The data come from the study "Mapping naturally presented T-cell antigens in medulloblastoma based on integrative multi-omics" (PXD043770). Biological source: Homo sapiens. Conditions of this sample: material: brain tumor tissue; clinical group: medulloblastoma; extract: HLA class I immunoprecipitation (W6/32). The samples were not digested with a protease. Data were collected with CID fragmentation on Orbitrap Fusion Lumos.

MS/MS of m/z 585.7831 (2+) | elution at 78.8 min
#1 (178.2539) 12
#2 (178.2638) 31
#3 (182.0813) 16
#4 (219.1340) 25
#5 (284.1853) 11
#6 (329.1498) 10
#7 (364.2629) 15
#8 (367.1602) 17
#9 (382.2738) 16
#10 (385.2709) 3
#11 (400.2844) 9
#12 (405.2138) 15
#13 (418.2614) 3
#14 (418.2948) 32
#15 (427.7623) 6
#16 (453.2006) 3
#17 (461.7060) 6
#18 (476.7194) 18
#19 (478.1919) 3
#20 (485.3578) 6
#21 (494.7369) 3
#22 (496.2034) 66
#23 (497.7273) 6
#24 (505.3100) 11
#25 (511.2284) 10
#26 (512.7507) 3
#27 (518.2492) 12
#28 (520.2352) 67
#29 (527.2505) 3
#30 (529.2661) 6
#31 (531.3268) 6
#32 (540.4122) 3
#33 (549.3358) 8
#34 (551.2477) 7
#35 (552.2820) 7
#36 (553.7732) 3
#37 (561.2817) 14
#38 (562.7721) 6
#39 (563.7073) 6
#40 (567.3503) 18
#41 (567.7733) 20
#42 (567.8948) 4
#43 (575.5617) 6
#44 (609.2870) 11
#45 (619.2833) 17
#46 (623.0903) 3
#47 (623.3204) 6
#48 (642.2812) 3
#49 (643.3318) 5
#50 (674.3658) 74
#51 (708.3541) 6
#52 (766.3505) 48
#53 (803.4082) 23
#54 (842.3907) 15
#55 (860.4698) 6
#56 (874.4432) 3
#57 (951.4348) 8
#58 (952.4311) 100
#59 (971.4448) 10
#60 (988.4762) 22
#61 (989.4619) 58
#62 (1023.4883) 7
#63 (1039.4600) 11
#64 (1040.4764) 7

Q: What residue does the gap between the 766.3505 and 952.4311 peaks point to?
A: Delta = 186.0806; match: tryptophan (W) (residue mass 186.0793).

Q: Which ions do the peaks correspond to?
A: 219.1340 (y2+), 405.2138 (y3+), 552.2820 (y4+), 619.2833 (b5+), 766.3505 (b6+), 952.4311 (b7+), 476.7194 (b7++), 1039.4600 (b8+), 520.2352 (b8++), 511.2284 (b8-H2O++)

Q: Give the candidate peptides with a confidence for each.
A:
1) READFFWSL: confident
Likely interfering peptide: YVYTDSLFY, 2+, precursor 585.77. Ions: 182.0813 (y1+), 329.1498 (y2+), 527.2505 (b4+), 529.2661 (y4+), 642.2812 (b5+), 842.3907 (b7+), 989.4619 (b8+)